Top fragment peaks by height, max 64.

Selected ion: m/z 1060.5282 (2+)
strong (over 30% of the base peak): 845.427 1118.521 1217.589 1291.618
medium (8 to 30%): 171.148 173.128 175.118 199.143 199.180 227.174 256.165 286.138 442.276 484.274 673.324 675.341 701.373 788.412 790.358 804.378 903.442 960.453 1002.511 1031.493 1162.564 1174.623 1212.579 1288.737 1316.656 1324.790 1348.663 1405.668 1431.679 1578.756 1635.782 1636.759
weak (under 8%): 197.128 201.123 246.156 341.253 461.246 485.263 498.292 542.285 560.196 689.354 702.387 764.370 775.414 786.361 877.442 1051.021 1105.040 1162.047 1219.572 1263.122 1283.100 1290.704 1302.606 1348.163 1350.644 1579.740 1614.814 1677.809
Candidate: LLEEGFDVVSADGSPNMLAR
Chance of being right: 90%
Alternatives: -
Modifications: none
Calculated monoisotopic mass: 2119.0256 Da
Mass error: +7.7 ppm
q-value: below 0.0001
Measured neutral mass: 2119.042 Da
Residues whose order the peaks leave open: P15-L18
Identified fragments: int(VV-CO) = 171.148, y1 = 175.118, int(VV) = 199.143, a2 = 199.180, b2 = 227.174, y2 = 246.156, b4 = 485.263, b5 = 542.285, b6 = 689.354, y6 = 701.373, b7-H2O = 786.361, y7 = 788.412, b7 = 804.378, y8 = 845.427, b8 = 903.442, y9 = 960.453, b9 = 1002.511, y10 = 1031.493, y11 = 1118.521, y12 = 1217.589, y13 = 1316.656, y14 = 1431.679, y15 = 1578.756, y16 = 1635.782

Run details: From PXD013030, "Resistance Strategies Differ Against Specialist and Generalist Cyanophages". Sample details: organism: Synechococcus; treatment: cyanophage infection. Enzymatic digestion was performed using trypsin. Spectra from Q Exactive, fragmentation method HCD.